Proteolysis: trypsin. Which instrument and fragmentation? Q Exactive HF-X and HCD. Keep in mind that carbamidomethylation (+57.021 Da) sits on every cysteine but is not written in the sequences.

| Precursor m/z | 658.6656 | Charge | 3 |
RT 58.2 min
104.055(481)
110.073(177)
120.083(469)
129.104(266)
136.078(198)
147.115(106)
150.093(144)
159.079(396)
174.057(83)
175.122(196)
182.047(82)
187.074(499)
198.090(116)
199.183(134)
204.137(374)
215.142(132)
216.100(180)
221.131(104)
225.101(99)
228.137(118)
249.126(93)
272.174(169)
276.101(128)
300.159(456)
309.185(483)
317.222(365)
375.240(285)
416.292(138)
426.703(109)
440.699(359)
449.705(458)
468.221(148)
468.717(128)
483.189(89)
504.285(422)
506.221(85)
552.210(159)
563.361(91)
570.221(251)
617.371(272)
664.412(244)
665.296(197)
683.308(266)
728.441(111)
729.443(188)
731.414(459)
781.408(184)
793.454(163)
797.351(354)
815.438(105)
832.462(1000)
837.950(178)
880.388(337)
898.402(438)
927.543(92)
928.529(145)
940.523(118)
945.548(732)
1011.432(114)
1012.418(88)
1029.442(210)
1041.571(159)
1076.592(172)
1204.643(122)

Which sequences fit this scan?
1. HSEESINTMLTNLESLR, probability 99%

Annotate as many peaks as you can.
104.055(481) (imm M)
110.073(177) (imm H)
120.083(469) (?)
129.104(266) (?)
136.078(198) (?)
147.115(106) (?)
150.093(144) (?)
159.079(396) (?)
174.057(83) (?)
175.122(196) (y1)
182.047(82) (?)
187.074(499) (?)
198.090(116) (int(NT-H2O))
199.183(134) (?)
204.137(374) (?)
215.142(132) (int(LT))
216.100(180) (int(NT))
221.131(104) (?)
225.101(99) (b2)
228.137(118) (int(IN))
249.126(93) (?)
272.174(169) (?)
276.101(128) (?)
300.159(456) (?)
309.185(483) (y5++)
317.222(365) (?)
375.240(285) (y3)
416.292(138) (?)
426.703(109) (?)
440.699(359) (b8-H2O++)
449.705(458) (b8++)
468.221(148) (?)
468.717(128) (?)
483.189(89) (b4)
504.285(422) (y4)
506.221(85) (b9-H2O++)
552.210(159) (b5-H2O)
563.361(91) (?)
570.221(251) (b5)
617.371(272) (y5)
664.412(244) (?)
665.296(197) (b6-H2O)
683.308(266) (b6)
728.441(111) (?)
729.443(188) (?)
731.414(459) (y6)
781.408(184) (?)
793.454(163) (?)
797.351(354) (b7)
815.438(105) (y7-NH3)
832.462(1000) (y7)
837.950(178) (?)
880.388(337) (b8-H2O)
898.402(438) (b8)
927.543(92) (y8-H2O)
928.529(145) (y8-NH3)
940.523(118) (?)
945.548(732) (y8)
1011.432(114) (b9-H2O)
1012.418(88) (b9-NH3)
1029.442(210) (b9)
1041.571(159) (?)
1076.592(172) (y9)
1204.643(122) (?)
Likely also present: DALLNDKYTFETFVIGK [z=3] - y1 147.12, b2 187.07, y2 204.14, b3 300.16, y3 317.22, y4 416.29, y5 563.36, y6 664.41, y7 793.45, y8 940.52, y9 1041.57, y10 1204.64